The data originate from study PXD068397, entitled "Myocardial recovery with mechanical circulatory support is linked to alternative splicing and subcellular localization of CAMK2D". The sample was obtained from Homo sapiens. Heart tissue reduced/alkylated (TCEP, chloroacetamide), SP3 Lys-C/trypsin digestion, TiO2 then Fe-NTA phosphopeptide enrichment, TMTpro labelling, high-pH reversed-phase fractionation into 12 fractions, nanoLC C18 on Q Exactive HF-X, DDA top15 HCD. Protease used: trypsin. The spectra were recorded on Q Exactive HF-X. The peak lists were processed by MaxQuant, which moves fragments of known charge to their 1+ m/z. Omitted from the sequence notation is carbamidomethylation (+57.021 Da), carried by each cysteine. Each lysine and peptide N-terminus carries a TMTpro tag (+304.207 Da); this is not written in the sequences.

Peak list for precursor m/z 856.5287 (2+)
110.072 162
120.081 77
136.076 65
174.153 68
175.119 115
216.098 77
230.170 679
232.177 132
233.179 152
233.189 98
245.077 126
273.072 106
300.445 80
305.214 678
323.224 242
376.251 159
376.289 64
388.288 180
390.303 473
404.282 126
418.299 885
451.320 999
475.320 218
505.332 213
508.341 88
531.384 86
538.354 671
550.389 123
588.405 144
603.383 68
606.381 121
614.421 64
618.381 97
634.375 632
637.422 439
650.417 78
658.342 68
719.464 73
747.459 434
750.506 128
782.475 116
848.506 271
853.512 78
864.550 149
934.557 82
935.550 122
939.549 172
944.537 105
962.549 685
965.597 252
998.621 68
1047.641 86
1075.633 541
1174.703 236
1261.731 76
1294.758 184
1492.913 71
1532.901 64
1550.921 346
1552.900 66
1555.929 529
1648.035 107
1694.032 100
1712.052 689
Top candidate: ISEITNIVSK (99%)
Modifications: only the fixed ones | Chemical formula: C64[13C]14H136N14[15N]4O23 | Error: +3.0 ppm | Bonds covered: 9 of 9 | Taxon: Homo sapiens | Order not fixed by the main ion series: none
Peak annotations:
  451.320 y1
  418.299 b1
  1712.052 p
  962.549 b6
  305.214 whole tag
  538.354 y2
  634.375 b3
  1075.633 b7
  390.303 a1
  637.422 y3
  747.459 b4
  848.506 b5
  965.597 y6
  1174.703 b8
  505.332 b2
  1294.758 y9
  864.550 y5
  750.506 y4
  606.381 a3
  944.537 b6-H2O
  1047.641 a7
  934.557 a6
  216.098 int. TN
  1261.731 b9
  719.464 a4